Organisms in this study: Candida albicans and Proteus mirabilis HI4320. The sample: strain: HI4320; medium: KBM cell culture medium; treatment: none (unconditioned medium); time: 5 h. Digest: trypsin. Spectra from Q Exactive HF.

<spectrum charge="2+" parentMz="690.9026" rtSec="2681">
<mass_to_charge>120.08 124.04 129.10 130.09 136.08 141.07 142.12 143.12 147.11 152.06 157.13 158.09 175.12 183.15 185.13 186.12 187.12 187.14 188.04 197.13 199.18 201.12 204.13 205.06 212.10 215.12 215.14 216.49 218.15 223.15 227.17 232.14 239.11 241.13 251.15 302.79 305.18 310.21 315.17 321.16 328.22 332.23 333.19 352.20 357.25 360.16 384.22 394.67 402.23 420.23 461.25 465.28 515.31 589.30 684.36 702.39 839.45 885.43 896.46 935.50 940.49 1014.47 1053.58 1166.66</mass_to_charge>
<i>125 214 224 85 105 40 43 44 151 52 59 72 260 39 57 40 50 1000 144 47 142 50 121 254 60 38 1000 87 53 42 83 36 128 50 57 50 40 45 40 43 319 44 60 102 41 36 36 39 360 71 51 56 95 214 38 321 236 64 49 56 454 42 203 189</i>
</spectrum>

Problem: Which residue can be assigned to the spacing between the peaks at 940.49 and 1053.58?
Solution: gap=113.09; residue=leucine or isoleucine (L/I); residue mass=113.08

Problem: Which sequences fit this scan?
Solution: TILITHLQQTGR (prob. 99%)

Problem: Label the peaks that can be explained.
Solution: 158.09 is y1-NH3, 175.12 is y1, 187.14 is a2, 197.13 is b2-H2O, 199.18 is internal-IL-CO, 215.14 is b2, 223.15 is internal-HL-CO, 227.17 is internal-IL, 232.14 is y2, 239.11 is internal-TH, 251.15 is internal-HL, 310.21 is b3-H2O, 328.22 is b3, 333.19 is y3, 352.20 is internal-ITH, 420.23 is y7 2+, 461.25 is y4, 465.28 is internal-LITH, 589.30 is y5, 702.39 is y6, 839.45 is y7, 940.49 is y8, 1053.58 is y9, 1166.66 is y10